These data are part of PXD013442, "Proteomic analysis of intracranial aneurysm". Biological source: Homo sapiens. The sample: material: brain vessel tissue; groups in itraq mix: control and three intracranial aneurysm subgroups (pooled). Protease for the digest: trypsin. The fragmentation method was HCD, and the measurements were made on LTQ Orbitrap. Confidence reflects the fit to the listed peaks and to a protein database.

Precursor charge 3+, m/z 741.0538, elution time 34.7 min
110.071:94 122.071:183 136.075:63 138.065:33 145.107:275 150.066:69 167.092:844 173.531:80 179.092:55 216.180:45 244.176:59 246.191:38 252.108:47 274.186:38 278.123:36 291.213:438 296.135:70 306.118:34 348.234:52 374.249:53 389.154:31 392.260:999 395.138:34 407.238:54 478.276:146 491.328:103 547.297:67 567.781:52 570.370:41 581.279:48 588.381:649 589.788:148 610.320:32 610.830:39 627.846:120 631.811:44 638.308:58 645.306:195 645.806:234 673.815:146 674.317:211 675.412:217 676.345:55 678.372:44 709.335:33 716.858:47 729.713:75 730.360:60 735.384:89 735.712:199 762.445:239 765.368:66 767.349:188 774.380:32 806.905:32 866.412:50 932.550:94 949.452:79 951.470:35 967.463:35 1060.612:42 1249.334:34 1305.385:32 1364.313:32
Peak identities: 291.213 y1 | 392.260 y2 | 491.328 y3 | 588.381 y4 | 675.412 y5 | 762.445 y6 | 932.550 y8 | 1060.612 y9 | 627.846 y10^2 | 678.372 y11^2 | 244.176 b1 | 407.238 b2 | 478.276 b3 | 638.308 b4 | 767.349 b5 | 866.412 b6 | 967.463 b7 | 581.279 b8^2 | 645.306 b9^2 | 673.815 b10^2 | 730.360 b11^2 | 274.186 y1-NH3 | 374.249 y2-H2O | 570.370 y4-H2O | 949.452 b7-H2O | 216.180 a1 | 735.384 precursor-NH3^3 | 278.123 int(TH[+57.0215]-H2O) | 296.135 int(TH[+57.0215]) | 395.138 int(YAC[+57.0215]) | 110.071 imm H | 136.075 imm Y | 645.806 b9^2 iso1 | 674.317 b10^2 iso1 | 735.712 precursor-NH3^3 iso1
Leading candidate: [+144.1021]-VYAC[+57.0215]EVTH[+57.0215]QGLSSPVTK[+144.1021]
P(correct): 90%
Modified residues: an iTRAQ 4-plex tag on the N-terminus, carbamidomethylation on C4, carbamidomethylation on H8 and an iTRAQ 4-plex tag on K17
Backbone bonds with an ion: 16 of 16
Precursor neutral mass: 2220.140 Da
Order not shown by the fragments: none